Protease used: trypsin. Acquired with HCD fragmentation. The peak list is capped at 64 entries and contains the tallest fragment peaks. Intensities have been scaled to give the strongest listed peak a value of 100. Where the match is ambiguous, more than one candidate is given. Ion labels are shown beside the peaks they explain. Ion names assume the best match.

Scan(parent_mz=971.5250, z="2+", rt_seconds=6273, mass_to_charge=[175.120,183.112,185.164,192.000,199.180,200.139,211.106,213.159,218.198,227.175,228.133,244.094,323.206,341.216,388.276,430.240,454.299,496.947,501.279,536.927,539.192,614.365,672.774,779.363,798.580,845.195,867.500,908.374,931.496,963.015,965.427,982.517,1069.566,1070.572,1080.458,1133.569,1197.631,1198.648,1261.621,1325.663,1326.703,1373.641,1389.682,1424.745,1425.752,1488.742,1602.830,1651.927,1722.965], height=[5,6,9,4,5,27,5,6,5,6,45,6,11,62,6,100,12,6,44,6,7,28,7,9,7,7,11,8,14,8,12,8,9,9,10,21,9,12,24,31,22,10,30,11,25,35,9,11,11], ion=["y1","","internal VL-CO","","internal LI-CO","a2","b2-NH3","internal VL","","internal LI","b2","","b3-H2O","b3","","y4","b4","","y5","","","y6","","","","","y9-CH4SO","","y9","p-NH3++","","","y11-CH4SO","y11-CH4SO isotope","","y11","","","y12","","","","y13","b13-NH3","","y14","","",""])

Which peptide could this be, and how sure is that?
QVLIVQQSDGM[Oxidation]ILAPASR
Match confidence: 99%

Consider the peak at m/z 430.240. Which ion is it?
The identity of the m/z 430.240 peak is y4: the last 4 residues (PASR), charge 1+.

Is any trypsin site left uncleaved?
There are none.

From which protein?
FHA domain-containing protein (B9G79_15965, A0A1Z3NBY4, Bdellovibrio bacteriovorus), residues 273 to 290.

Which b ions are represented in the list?
b2, b3 and b4.